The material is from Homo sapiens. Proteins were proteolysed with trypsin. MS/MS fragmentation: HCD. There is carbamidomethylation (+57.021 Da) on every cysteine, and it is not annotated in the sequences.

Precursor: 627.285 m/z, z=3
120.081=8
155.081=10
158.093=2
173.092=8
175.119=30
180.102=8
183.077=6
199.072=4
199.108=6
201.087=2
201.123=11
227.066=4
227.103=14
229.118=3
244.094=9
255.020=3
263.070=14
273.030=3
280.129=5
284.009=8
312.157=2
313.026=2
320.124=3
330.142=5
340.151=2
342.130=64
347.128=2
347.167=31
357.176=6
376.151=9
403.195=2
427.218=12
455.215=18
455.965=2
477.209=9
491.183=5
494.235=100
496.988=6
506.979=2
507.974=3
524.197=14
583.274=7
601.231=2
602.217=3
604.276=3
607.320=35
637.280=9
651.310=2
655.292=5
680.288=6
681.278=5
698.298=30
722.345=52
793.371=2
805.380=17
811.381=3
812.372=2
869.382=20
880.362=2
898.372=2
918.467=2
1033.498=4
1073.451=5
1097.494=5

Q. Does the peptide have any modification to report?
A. Modified: yes (oxidation on M10).

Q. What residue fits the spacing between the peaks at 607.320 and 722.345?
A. Taking the difference yields 115.025, in agreement with aspartate (D), residue mass 115.027.

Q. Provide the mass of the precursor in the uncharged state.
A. Neutral mass = 3 × (m/z − 1.00728) = 1878.833 Da.

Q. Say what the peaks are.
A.
  175.119 y1
  347.167 y3
  494.235 y4
  607.320 y5
  722.345 y6
  869.382 y7
  1097.494 y9
  201.087 b2
  655.292 b6
  898.372 b8
  158.093 y1-NH3
  330.142 y3-NH3
  477.209 y4-NH3
  805.380 y7-CH4SO
  918.467 y8-CH4SO
  1033.498 y9-CH4SO
  604.276 y10-H2O^2
  183.077 b2-H2O
  280.129 b3-H2O
  524.197 b5-H2O
  637.280 b6-H2O
  880.362 b8-H2O
  173.092 a2
  199.108 internal-PE-CO
  201.123 internal-DI-CO
  227.103 internal-PE
  229.118 internal-DI
  244.094 internal-QD
  263.070 internal-M[+15.9949]D
  320.124 internal-FGD
  342.130 internal-PED
  357.176 internal-DIQ
  376.151 internal-DLM[+15.9949]
  455.215 internal-PEDI
  491.183 internal-DLM[+15.9949]D
  583.274 internal-PEDIQ
  698.298 internal-PEDIQD
  120.081 F immonium

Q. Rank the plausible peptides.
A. EAPEDIQDLM[+15.9949]DIFGDR [high]

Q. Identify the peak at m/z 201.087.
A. The annotation at m/z 201.087 is b2, which stands for the first 2 residues (EA), charge 1+.

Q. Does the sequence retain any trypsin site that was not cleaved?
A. No site was missed.

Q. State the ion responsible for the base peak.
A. That peak, m/z 494.235, is y4: the last 4 residues (FGDR), charge 1+.